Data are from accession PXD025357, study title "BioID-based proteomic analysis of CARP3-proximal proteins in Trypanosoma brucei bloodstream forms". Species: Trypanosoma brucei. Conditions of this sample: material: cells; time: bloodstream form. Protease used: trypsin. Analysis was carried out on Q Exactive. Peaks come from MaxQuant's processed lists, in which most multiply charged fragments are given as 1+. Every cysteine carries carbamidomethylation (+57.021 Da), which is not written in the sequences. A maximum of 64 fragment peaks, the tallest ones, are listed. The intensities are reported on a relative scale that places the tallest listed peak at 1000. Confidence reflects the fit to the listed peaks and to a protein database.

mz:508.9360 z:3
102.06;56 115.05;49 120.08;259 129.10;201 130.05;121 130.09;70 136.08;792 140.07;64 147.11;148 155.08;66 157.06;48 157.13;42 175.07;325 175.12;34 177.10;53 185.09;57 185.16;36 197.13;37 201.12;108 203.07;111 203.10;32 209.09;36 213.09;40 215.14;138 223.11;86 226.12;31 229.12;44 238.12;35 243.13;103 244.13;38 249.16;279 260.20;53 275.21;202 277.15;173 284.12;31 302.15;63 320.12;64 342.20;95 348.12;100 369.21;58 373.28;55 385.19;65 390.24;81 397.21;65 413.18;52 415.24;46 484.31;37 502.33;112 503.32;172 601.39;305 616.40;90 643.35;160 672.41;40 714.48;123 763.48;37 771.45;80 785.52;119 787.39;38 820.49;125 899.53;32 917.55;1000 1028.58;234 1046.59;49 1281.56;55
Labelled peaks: 147.11 = y1 +K | 275.21 = y2 +K | 390.24 = y3 +D | 503.32 = y4 +L | 616.40 = y5 +L | 763.48 = y6 +F | 820.49 = y7 +G | 917.55 = y8 +P | 1046.59 = y9 +E | 203.07 = b2 +DS | 129.10 = y1-H2O | 130.09 = y1-NH3 | 899.53 = y8-H2O | 1028.58 = y9-H2O | 348.12 = b3-H2O | 175.07 = a2 | 155.08 = internal-PG | 201.12 = internal-LD-CO | 215.14 = internal-LE-CO | 229.12 = internal-LD | 243.13 = internal-LE | 244.13 = internal-DK | 249.16 = internal-YL-CO | 277.15 = internal-YL | 284.12 = internal-EPG | 302.15 = internal-PGF | 342.20 = internal-LLD | 397.21 = internal-LEPG | 415.24 = internal-PGFL | 643.35 = internal-PGFLLD | 102.06 = imm E | 120.08 = imm F | 136.08 = imm Y
Best candidate: DSYLEPGFLLDKK, probability 99%
Mods: none
Molecular formula: C71H109N15O22
Calculated mass: 1523.7872 Da
Precursor mass error: -0.6 ppm
Explained intensity: 73%
Backbone bonds with an ion: 10 of 12
Protein match: CCT-beta (Tb11.42.0003, Q386W9)
Location: 210-222
Organism: Trypanosoma brucei
Precursor neutral mass: 1523.786 Da
Order not fixed by the main ion series: D1-S2, Y3-L4